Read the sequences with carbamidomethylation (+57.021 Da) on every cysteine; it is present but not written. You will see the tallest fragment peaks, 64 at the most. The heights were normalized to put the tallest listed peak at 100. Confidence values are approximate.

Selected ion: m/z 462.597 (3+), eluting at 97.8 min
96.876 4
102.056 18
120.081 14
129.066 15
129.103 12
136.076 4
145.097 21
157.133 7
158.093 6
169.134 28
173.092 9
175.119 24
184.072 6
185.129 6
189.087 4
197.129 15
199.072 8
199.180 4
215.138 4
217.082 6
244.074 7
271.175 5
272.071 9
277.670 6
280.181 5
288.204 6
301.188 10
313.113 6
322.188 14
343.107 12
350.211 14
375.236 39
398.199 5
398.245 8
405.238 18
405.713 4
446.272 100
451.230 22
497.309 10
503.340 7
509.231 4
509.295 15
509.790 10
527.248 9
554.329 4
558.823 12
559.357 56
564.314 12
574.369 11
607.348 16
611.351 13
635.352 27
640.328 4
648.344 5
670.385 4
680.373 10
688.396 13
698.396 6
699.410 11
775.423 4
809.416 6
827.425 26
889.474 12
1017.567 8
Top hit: KTAPVGGSELASLR (high)
Elemental formula: C59H104N18O20
Monoisotopic mass: 1384.7674 Da
Cleavages seen: 11 of 13
Specificity: one end was not made by the enzyme
Ion assignments:
y4	446.272
y5	559.357
y3	375.236
int PV-CO	169.134
b9	827.425
y1	175.119
int TA-CO	145.097
immonium E	102.056
int PV	197.129
y6	688.396
b7	611.351
y9	889.474
b5	497.309
b3	301.188
b8-H2O	680.373
int PVGGSE	527.248
int TA	173.092
b4	398.245
int SE-H2O	199.072
int LA-CO	157.133
b6(2+)	277.670
y2	288.204
int LA	185.129
b9-H2O	809.416
y1-NH3	158.093
int SE	217.082
y2-NH3	271.175
y5(2+)	280.181
int SE-CO	189.087
b6	554.329
y6-H2O	670.385

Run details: Recorded for this sample: organism: Synechococcus; treatment: cyanophage infection. Digest: trypsin. MS2 spectra: HCD, acquired on Q Exactive.